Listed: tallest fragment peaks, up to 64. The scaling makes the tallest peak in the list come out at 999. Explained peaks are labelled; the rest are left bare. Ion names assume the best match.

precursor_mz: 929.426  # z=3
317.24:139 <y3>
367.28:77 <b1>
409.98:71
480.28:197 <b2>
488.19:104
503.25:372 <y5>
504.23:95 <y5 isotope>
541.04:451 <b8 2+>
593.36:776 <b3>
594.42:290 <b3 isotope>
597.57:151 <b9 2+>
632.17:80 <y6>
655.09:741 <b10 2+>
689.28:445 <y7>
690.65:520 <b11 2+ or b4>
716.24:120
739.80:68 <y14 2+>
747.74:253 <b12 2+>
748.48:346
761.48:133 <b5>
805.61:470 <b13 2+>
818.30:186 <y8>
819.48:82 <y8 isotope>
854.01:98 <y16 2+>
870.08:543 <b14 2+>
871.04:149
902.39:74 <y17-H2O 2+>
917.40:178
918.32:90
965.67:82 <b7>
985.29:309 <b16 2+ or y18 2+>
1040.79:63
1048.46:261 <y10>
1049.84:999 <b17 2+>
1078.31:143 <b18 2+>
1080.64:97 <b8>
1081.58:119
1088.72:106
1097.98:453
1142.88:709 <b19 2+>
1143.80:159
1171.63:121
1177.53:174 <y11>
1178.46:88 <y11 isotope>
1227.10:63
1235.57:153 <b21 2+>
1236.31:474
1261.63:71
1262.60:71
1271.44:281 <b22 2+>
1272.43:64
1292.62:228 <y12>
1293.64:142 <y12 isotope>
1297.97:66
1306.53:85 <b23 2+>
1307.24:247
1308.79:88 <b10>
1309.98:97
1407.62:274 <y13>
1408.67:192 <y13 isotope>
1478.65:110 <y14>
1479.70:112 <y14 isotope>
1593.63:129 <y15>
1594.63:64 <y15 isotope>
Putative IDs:
#1 [+229.1629]-HLLPAGFDLDADDEDDEGEGEAAR (confidence 0.99)
PTMs: a TMT 6/10/11-plex tag on the N-terminus
Elemental formula: C114[13C]4H177N30[15N]O47
Intensity explained: 77%
Bonds covered: 19 of 23
Order not fixed by the main ion series: P4-A5, G6-F7, G20-E21

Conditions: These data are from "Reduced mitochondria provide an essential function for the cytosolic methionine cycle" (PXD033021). The sample was taken from Paratrimastix pyriformis. Sample conditions: material: cells; tmt channels: differential centrifugation subcellular fractions (LOPIT). Digestion was done with trypsin. Fragmentation: CID; instrument: Orbitrap Fusion. Fragment tolerance: 0.5 m/z.